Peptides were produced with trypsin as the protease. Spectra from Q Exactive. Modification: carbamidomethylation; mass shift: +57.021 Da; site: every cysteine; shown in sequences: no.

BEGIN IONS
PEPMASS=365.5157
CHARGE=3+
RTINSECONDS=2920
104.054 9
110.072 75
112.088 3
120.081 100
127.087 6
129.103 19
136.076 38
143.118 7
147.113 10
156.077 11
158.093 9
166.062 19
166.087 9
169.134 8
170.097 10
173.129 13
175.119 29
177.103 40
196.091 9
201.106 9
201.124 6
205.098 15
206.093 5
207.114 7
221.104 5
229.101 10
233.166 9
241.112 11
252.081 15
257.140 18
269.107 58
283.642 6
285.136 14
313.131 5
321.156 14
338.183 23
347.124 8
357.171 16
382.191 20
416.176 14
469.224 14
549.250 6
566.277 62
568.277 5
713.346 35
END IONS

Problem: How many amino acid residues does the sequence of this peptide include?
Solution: 8 residues long.

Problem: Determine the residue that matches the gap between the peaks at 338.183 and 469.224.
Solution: Gap 131.041: methionine (M), residue mass 131.040.

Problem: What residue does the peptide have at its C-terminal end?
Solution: It is arginine (R).

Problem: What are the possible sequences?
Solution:
#1 IMHFPMYR (99%)

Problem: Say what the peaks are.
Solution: imm F at 120.081; imm H at 110.072; y4 at 566.277; internal MH at 269.107; imm Y at 136.076; y5 at 713.346; y1 at 175.119; y2 at 338.183; b3 at 382.191; internal HF-CO at 257.140; y2-NH3 at 321.156; internal MHF at 416.176; internal HF at 285.136; y3 at 469.224; internal MH-CO at 241.112; internal PM at 229.101; imm M at 104.054; internal PM-CO at 201.106; y1-NH3 at 158.093; y4++ at 283.642; y4-NH3 at 549.250; imm R-NH3 at 112.088

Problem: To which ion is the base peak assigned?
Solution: Identity of m/z 120.081: imm F - the immonium ion of phenylalanine.

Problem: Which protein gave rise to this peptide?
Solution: Clusterin (CLU, Q29482), residues 229 to 236.

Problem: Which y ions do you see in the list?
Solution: y1, y2, y3, y4 and y5.

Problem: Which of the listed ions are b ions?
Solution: b3.